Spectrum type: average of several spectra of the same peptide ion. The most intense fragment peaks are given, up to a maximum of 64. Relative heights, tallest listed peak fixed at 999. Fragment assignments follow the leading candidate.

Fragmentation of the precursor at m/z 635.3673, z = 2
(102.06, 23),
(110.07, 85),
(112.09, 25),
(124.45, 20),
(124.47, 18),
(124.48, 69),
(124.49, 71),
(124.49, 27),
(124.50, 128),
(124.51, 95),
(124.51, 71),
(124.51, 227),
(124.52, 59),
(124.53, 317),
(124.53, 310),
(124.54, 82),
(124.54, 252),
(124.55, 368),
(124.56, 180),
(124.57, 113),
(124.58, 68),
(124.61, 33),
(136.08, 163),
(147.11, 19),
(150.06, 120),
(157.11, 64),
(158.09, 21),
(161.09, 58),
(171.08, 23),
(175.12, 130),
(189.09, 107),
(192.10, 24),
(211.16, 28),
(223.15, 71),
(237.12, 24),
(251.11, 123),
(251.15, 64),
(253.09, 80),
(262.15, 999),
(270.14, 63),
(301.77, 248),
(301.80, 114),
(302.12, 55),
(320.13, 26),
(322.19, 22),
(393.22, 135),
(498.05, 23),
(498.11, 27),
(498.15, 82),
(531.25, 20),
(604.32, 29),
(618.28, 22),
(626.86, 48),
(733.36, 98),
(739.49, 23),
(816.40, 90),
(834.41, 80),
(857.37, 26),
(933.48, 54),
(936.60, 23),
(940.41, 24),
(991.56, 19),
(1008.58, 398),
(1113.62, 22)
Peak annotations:
ion	m/z
y1	175.12
y2	262.15
y5	531.25
y6	618.28
y11	1113.62
b7	739.49
b10	1008.58
y1-H2O	157.11
y1-NH3	158.09
b10-NH3	991.56
p-NH3²⁺	626.86
R-NH3 immonium	112.09
First choice: RVVIAISPGDSR, probability 90%
Elemental formula: C54H96N18O17; Calculated mass: 1268.7201 Da; Matched intensity: 27%; From protein: 2-C-methyl-D-erythritol 4-phosphate cytidylyltransferase (ispD, Q46893); Protein positions: 53-64; Taxon: Escherichia coli

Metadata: The sample analysed here came from Escherichia coli. Ion dissociation was performed by HCD.